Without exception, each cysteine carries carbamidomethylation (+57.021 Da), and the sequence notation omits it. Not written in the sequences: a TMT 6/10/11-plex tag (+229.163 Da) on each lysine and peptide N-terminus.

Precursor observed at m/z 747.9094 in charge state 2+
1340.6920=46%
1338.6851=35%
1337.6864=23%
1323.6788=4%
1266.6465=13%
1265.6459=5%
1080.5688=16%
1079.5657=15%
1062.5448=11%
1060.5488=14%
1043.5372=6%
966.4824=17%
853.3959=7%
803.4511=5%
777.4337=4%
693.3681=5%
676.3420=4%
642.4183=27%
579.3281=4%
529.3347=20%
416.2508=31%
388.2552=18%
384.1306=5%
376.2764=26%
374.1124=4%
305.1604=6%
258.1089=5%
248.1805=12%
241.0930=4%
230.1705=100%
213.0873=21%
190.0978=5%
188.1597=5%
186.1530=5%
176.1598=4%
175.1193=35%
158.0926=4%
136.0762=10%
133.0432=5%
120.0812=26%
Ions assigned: 175.1193 = y(1) +R | 579.3281 = y(5) | 693.3681 = y(6) +N | 853.3959 = y(7) +C | 966.4824 = y(8) +L | 1079.5657 = y(9) +L | 416.2508 = b(1) +W | 529.3347 = b(2) +L | 642.4183 = b(3) +L | 1060.5488 = b(7) | 158.0926 = y(1)-NH3 | 305.1604 = y(2)-NH3 | 676.3420 = y(6)-NH3 | 1062.5448 = y(9)-NH3 | 388.2552 = a(1) | 120.0812 = imm(F) | 133.0432 = imm(C(cam)) | 230.1705 = whole tag | 1080.5688 = y(9) isotope
Suggested sequence: WLLCNGSLFR
Certainty: 99%
Modified residues: only the fixed ones | Elemental formula: C66[13C]4H108N17[15N]O16S | Calculated mass: 1493.8016 Da | Explained intensity: 60% | From protein: Transmembrane protein 161A (TMEM161A, Q9NX61) | Residues: 30-39 | Species: Homo sapiens | Observed mass: 1493.804 Da

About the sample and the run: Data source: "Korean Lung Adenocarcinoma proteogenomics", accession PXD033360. The sample analysed here came from Homo sapiens. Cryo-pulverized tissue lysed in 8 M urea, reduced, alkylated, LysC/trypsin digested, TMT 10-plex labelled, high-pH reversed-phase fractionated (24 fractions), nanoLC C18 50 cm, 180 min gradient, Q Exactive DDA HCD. Recorded for this sample: material: lung tissue; clinical group: never-smoker lung adenocarcinoma without EGFR or ALK alteration; extract: tryptic peptides, high-pH reversed-phase fraction, global proteome; fraction: 9. For digestion, trypsin was used. These are HCD spectra acquired on Q Exactive.